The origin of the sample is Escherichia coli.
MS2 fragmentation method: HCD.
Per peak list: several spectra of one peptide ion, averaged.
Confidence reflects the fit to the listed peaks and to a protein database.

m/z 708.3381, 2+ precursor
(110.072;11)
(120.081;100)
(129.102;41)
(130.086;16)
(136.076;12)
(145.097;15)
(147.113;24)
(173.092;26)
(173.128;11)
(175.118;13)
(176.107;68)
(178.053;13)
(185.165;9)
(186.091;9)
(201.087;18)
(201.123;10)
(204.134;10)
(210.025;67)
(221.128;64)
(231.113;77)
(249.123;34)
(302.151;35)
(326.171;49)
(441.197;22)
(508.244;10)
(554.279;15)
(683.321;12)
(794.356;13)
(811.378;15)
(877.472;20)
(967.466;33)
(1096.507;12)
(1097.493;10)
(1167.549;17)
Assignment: FTAEGVQEIDY[Oxidation]K (0.99)
Modifications: oxidation on Y11
Elemental formula: C63H94N14O23
Explained intensity: 72%
Bonds covered: 9 of 11
Organism: Escherichia coli
Peaks accounted for:
- F immonium, 120.081
- y1-H2O, 129.102
- y1-NH3, 130.086
- Y immonium, 136.076
- int TA-CO, 145.097
- y1, 147.113
- int TA, 173.092
- int AE, 201.087
- a2, 221.128
- b2-H2O, 231.113
- b2, 249.123
- b3-H2O, 302.151
- y2, 326.171
- y3, 441.197
- y4, 554.279
- y5, 683.321
- y6-NH3, 794.356
- y6, 811.378
- y8, 967.466
- y9, 1096.507
- y9 13C, 1097.493
- y10, 1167.549